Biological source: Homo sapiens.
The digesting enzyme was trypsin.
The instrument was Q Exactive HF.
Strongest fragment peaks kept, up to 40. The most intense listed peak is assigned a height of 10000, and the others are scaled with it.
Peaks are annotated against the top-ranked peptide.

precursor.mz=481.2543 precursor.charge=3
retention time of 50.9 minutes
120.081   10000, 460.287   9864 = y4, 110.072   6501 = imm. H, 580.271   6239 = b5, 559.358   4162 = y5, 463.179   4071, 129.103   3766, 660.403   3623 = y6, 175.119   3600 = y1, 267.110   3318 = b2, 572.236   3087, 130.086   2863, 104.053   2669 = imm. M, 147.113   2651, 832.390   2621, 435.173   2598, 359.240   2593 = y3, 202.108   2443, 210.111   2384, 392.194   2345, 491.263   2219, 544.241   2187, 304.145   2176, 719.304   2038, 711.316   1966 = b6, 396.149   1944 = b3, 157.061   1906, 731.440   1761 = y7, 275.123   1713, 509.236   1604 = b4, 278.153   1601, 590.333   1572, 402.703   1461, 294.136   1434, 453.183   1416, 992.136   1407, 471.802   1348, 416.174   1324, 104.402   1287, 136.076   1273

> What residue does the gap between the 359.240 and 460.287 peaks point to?
gap=101.047; residue=threonine (T); residue mass=101.048

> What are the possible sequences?
HEEIAMATVTALR (secure)

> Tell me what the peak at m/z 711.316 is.
m/z 711.316: b6, the first 6 residues (HEEIAM), charge 1+.

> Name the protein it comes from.
Fructose-bisphosphate aldolase A (ALDOA, P04075), residues 246 to 258.

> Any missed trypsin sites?
No missed cleavages.

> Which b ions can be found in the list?
b2, b3, b4, b5 and b6.